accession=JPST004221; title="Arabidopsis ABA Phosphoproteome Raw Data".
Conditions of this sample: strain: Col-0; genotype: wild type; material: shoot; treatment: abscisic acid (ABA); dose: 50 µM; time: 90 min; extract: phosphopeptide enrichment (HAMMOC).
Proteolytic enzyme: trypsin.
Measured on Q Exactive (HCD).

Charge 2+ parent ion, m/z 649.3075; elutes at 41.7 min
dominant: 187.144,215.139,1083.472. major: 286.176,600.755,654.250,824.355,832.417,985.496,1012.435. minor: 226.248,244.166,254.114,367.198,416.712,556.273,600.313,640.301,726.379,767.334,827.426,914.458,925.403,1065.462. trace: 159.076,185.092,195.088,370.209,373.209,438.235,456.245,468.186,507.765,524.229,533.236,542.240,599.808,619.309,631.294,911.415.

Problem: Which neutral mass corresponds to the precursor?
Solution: Mass (neutral) 1296.600 Da, computed as (m/z − 1.00728) × 2.

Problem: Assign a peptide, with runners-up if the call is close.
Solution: TLASTGLGEGS(ph)PK, 99%

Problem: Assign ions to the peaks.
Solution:
int(AS) 159.076
a2 187.144
b2 215.139
y2 244.166
b3 286.176
y4-98 370.209
b4 373.209
b5-18 456.245
y4 468.186
y11-18(2+) 533.236
y11(2+) 542.240
y6-98 556.273
precursor-98(2+) 600.313
precursor-18(2+) 640.301
y6 654.250
y8-98 726.379
y7 767.334
y8 824.355
y9-98 827.426
y10-98 914.458
y9 925.403
y11-98 985.496
y10 1012.435
y11-18 1065.462
y11 1083.472

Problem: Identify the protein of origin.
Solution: Serine/threonine-protein kinase PRP4 homolog (PRP4KB, A0A1P8ASP4), residues 394 to 406 (other genes whose proteins hold it: 5).

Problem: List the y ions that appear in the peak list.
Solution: y2, y4, y6, y7, y8, y9, y10 and y11.

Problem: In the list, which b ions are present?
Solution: b2, b3 and b4.

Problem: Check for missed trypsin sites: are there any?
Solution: There are none.